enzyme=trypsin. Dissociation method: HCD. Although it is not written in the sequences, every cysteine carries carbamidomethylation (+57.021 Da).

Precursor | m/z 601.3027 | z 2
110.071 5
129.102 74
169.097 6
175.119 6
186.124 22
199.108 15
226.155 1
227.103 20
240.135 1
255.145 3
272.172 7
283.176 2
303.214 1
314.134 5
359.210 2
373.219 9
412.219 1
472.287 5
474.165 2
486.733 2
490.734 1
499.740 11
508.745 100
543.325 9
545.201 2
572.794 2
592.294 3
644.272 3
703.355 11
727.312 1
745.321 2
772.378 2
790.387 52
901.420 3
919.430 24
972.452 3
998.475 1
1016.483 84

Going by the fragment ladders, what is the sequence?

Converting the precursor at m/z 601.3027 (2+) to neutral mass gives 1200.591 Da.

The y series is read from the C-terminus and starts from water plus a proton (19.018):
y1 175.119: +156.101 = R
y2 272.172: +97.053 = P
y3 373.219: +101.047 = T
y4 472.287: +99.068 = V
y5 543.325: +71.038 = A
y6 703.355: +160.030 = C(+57.02)
y7 790.387: +87.032 = S
y8 919.430: +129.043 = E
y9 1016.483: +97.053 = P
From the final y ion to the whole peptide (MH+): 185.12 = maybe G + K; order not shown

From a start of one proton (1.007), the b ions read from the N-terminal end:
b2 186.124: +185.117 = maybe G + K; order not shown
b3 283.176: +97.052 = P
b4 412.219: +129.043 = E

Result: {185.117}PESCAVTPR, incomplete where a mass is shown.

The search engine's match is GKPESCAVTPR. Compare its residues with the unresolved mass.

Gap 185.117 -> GK (185.116)
Calculated mass 1200.592 Da; observed 1200.591 Da.

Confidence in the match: 99%
Fragment matches: 508.745 y_9++; 1016.483 y_9+; 790.387 y_7+; 919.430 y_8+; 186.124 b_2+; 227.103 internal-PE; 199.108 internal-TP; 499.740 y_9-H2O++; 703.355 y_6+; 373.219 y_3+; 543.325 y_5+; 272.172 y_2+; 175.119 y_1+; 169.097 b_2-NH3+; 472.287 y_4+; 314.134 internal-PES; 644.272 internal-PESCAV; 255.145 y_2-NH3+; 592.294 p-H2O++; 901.420 y_8-H2O+; 545.201 internal-PESCA; 572.794 y_10++; 474.165 internal-PESC; 283.176 b_3+; 772.378 y_7-H2O+; 226.155 internal-KP; 998.475 y_9-H2O+; 412.219 b_4+